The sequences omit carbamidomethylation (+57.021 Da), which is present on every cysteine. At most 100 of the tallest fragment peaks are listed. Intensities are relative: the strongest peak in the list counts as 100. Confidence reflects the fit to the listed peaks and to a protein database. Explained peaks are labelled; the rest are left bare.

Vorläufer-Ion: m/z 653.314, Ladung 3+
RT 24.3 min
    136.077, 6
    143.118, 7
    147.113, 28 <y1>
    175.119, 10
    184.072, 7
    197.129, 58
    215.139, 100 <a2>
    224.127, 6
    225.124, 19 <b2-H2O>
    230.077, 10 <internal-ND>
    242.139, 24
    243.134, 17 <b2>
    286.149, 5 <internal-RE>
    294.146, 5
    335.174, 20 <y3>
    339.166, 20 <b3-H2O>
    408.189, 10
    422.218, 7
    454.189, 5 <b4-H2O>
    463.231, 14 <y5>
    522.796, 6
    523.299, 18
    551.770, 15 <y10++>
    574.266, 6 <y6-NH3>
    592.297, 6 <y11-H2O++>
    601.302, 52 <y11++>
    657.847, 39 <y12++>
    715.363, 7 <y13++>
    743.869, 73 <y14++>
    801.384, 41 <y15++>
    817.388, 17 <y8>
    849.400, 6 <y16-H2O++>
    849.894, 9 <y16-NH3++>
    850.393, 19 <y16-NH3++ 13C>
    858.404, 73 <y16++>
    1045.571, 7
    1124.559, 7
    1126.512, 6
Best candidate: ELNDGDIVREPEQGAGMK
ID confidence: 99%
Formula: C80H132N24O31S; Calculated mass: 1956.9211 Da; Matched intensity: 77%; Cleavages seen: 11 of 17; Source protein: Efflux transporter, RND family, MFP subunit (MXAN_4175, Q1D4S3); Location: 397-414; Taxon: Myxococcus xanthus; Observed mass: 1956.920 Da

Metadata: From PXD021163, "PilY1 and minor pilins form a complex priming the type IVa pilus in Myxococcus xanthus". Organism: Myxococcus xanthus DK 1622. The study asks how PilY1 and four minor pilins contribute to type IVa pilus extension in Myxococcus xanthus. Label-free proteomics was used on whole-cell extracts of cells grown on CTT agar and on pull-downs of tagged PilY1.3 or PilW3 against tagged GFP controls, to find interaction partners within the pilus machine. Proteins were cut into peptides with trypsin. Acquisition was done on Q Exactive.